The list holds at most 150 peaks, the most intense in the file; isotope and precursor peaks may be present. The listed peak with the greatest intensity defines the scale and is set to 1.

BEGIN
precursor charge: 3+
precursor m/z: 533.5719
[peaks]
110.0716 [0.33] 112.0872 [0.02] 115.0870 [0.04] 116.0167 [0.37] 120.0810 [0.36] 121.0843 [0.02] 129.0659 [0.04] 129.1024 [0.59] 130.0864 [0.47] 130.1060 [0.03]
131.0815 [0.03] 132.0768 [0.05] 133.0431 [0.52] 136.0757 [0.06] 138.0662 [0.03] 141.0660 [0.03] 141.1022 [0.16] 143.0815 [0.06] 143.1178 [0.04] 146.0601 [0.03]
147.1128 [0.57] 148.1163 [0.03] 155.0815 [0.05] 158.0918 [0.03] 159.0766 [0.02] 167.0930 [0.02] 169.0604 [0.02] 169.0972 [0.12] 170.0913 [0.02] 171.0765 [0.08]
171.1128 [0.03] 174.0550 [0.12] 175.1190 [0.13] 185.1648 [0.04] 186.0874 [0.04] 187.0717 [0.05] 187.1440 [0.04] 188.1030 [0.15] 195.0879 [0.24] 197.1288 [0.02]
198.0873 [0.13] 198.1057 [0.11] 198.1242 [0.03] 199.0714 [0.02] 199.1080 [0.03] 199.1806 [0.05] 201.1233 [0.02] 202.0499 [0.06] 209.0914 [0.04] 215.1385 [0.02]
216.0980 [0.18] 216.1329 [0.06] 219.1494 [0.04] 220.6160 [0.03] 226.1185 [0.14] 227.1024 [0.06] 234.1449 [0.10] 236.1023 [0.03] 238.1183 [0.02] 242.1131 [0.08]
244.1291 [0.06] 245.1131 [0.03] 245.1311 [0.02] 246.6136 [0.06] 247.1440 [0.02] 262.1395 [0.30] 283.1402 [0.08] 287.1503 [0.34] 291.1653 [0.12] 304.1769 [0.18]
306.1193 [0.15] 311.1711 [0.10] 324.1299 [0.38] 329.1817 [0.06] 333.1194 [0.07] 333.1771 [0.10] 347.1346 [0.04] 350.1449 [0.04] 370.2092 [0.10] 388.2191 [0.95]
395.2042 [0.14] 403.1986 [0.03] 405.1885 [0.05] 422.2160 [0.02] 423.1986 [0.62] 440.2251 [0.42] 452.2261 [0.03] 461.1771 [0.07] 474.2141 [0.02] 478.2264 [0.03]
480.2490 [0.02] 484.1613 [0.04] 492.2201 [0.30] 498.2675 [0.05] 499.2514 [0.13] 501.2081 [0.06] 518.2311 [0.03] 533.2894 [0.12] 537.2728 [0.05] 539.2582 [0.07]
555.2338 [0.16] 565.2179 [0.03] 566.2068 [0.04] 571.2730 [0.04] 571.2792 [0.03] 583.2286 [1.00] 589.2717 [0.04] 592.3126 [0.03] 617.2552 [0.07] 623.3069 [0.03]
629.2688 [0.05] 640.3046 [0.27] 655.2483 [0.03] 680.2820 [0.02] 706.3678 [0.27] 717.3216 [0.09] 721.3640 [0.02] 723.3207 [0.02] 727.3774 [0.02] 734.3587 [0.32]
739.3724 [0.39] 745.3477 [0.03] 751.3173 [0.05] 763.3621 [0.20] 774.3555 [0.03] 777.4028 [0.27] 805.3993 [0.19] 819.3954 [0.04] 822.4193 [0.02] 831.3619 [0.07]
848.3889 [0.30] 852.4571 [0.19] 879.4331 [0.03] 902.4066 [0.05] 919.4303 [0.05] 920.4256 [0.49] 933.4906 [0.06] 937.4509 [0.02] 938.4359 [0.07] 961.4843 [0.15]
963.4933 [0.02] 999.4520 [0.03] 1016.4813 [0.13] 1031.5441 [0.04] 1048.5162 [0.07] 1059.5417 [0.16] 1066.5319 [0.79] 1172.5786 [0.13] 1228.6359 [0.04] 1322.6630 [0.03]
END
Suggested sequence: HGEVC[Carbamidomethyl]PANW[Dioxidation]QPGSK, probable
Mods: carbamidomethylation on C5 and dioxidation on W9; Theoretical neutral mass: 1597.6943 Da; Cleavages seen: 10 of 13; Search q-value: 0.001; Precursor neutral mass: 1597.694 Da; Order not fixed by the main ion series: H1-G2, N8-Q10
Assigned peaks: 110.0716 imm H; 129.1024 y1-H2O; 130.0864 y1-NH3; 130.1060 y1-H2O iso1; 133.0431 imm C(cam); 147.1128 y1; 148.1163 y1 iso1; 167.0930 a2; 195.0879 b2; 216.1329 y2-H2O; 234.1449 y2; 242.1131 internal PGS; 283.1402 internal PAN; 291.1653 y3; 306.1193 b3-H2O; 324.1299 b3; 370.2092 y4-H2O; 388.2191 y4; 395.2042 a4; 405.1885 b4-H2O; 423.1986 b4; 461.1771 internal NW[Dioxidation]Q; 498.2675 y5-H2O; 499.2514 y5-NH3; 501.2081 internal PANW[Dioxidation]; 555.2338 a5; 565.2179 b5-H2O; 583.2286 b5; 629.2688 internal PANW[Dioxidation]Q; 680.2820 b6; 717.3216 y6-NH3; 723.3207 a7; 751.3173 b7; 831.3619 y7-NH3; 848.3889 y7; 902.4066 y8-NH3; 919.4303 y8; 999.4520 y9-NH3; 1016.4813 y9

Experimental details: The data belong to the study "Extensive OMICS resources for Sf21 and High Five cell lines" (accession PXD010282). The study's record names Spodoptera frugiperda and Trichoplusia ni. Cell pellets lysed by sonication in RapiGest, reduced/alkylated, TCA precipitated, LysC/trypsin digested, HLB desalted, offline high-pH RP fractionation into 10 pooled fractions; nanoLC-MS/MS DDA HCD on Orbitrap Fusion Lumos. Sample details: strain: Sf21; material: cells; extract: tryptic peptides, high pH reversed-phase prefractionated; method: MaxQuant Andromeda peak list, HCD FTMS. The digestion used trypsin. These are deconvoluted peaks, so an ion of higher charge, the precursor included, can appear at its 1+ m/z.